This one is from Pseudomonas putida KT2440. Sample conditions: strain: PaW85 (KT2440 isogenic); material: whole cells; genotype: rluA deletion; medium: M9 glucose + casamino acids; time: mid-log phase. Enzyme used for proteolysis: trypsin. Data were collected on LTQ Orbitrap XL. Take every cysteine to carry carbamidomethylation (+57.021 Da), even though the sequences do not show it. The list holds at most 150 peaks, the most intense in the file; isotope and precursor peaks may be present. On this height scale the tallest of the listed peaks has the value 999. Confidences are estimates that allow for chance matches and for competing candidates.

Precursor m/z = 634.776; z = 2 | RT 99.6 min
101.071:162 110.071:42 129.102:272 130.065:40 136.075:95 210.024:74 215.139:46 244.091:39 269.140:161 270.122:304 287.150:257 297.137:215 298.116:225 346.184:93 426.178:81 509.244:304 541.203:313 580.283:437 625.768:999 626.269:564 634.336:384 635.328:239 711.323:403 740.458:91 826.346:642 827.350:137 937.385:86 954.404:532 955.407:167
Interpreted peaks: 625.768 is precursor-H2O(2+), 826.346 is y7, 626.269 is precursor-H2O(2+) iso1, 954.404 is y8, 580.283 is y5, 711.323 is y6, 541.203 is b4-NH3, 509.244 is y4, 287.150 is a2, 298.116 is b2-NH3, 297.137 is b2-H2O, 955.407 is y8 iso1, 101.071 is a1, 827.350 is y7 iso1, 136.075 is immonium Y, 346.184 is y3, 937.385 is y8-NH3, 426.178 is b3-NH3, 244.091 is int. QD
Potential peptides: {"QWQDMAYNGR": 0.99}
PTMs: none
Chemical formula: C54H77N17O17S
Bonds covered: 6 of 9
From protein: Acetolactate synthase (ilvI, Q88DY8)
Position in protein: 485-494
Organism: Pseudomonas putida
Measured neutral mass: 1267.537 Da
Order not shown by the fragments: Q1-W2, N8-R10